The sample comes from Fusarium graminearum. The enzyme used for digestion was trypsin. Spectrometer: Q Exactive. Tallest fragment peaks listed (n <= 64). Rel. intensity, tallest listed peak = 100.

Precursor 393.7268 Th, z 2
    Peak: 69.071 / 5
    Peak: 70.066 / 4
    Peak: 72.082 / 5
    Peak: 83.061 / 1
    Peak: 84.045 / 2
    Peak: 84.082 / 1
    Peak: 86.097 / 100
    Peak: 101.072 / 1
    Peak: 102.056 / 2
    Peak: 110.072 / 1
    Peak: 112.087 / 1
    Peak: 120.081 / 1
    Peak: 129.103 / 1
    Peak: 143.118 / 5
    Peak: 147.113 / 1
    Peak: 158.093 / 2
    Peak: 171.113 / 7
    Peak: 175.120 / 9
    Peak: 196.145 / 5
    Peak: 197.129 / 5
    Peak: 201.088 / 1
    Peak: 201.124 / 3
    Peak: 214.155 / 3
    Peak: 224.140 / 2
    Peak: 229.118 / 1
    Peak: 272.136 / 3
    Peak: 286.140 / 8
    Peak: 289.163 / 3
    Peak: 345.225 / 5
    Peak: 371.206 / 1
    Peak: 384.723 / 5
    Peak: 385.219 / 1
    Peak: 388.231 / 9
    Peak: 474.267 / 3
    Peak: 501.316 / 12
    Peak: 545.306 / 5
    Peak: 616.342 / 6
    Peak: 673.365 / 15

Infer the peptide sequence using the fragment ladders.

The precursor ion (m/z 393.7268, charge 2+) has a neutral mass of 785.439 Da.

The y ions, taken from the C-terminus, build up from water plus a proton (19.018):
y1 175.120: +156.102 = R
y2 289.163: +114.043 = N
y3 388.231: +99.068 = V
y4 501.316: +113.085 = L/I
y5 616.342: +115.026 = D
y6 673.365: +57.023 = G
From: last y ion; to: whole peptide (MH+); difference: 113.08 = L/I

b series, read from the N-terminus, beginning at a proton (1.007):
b2 171.113: +170.106 = possibly A + V, or G + L/I (order not shown)
b3 286.140: +115.027 = D

The matched peptide is IGDIVNR, calculated mass 785.440 Da. These steps cannot tell L from I.

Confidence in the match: 0.99
Matched peaks:
| m/z | ion |
|---|---|
| 72.082 | Imm-V |
| 86.097 | Imm-L/I |
| 112.087 | Imm-R-NH3 |
| 143.118 | a2 |
| 158.093 | y1-NH3 |
| 171.113 | b2 |
| 175.120 | y1 |
| 201.124 | int DI-CO |
| 229.118 | int DI |
| 272.136 | y2-NH3 |
| 286.140 | b3 |
| 289.163 | y2 |
| 371.206 | y3-NH3 |
| 384.723 | prec-H2O^2+ |
| 385.219 | prec-NH3^2+ |
| 388.231 | y3 |
| 501.316 | y4 |
| 616.342 | y5 |
| 673.365 | y6 |